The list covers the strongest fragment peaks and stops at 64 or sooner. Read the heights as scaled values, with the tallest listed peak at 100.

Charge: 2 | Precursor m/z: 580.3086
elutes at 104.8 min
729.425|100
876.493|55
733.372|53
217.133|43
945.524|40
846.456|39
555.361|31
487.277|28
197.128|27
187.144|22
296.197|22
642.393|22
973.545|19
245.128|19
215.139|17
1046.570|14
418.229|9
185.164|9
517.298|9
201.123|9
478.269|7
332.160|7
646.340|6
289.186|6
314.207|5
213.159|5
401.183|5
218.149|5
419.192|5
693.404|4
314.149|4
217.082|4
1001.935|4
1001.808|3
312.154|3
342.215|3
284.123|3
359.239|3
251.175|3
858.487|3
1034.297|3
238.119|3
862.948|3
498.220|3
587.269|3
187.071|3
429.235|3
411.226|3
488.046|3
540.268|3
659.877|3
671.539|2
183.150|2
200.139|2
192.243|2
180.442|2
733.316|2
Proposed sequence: DAPFSSPVLAR, near certain
Mods: none; Molecular formula: C52H82N14O16; Calculated mass: 1158.6033 Da; Explained intensity: 41%; Backbone bonds with an ion: 6 of 10; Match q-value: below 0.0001; Protein: Uncharacterized protein (CT0909, Q8KDY5); Position in protein: 266-276; Taxon: Chlorobaculum tepidum; Order taken from the database: D1-A2, P7-V8, L9-R11
Fragment assignments: 187.071 b2, 284.123 b3, 314.149 int(PFS-H2O), 332.160 int(PFS), 342.215 y3-NH3, 359.239 y3, 419.192 int(PFSS), 478.269 y9-H2O^2, 487.277 y9^2, 555.361 y5, 642.393 y6, 729.425 y7, 858.487 y8-H2O, 876.493 y8, 973.545 y9
Another precursor seems to contribute: ITVLSEVEAAK/2 at m/z 580.33, with 215.139 b2, 218.149 y2, 289.186 y3, 314.207 b3, 418.229 y4, 517.298 y5, 646.340 y6, 733.372 y7, 846.456 y8, 945.524 y9, 1046.570 y10

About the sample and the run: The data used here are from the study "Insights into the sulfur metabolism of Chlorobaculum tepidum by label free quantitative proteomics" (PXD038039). The sample comes from Chlorobaculum tepidum TLS. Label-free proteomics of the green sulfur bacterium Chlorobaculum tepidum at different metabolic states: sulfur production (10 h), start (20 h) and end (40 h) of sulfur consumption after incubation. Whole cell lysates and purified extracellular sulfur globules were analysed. Recorded for this sample: material: whole cell lysate; time: 40 hours post incubation. Protease: trypsin. Fragmented by HCD.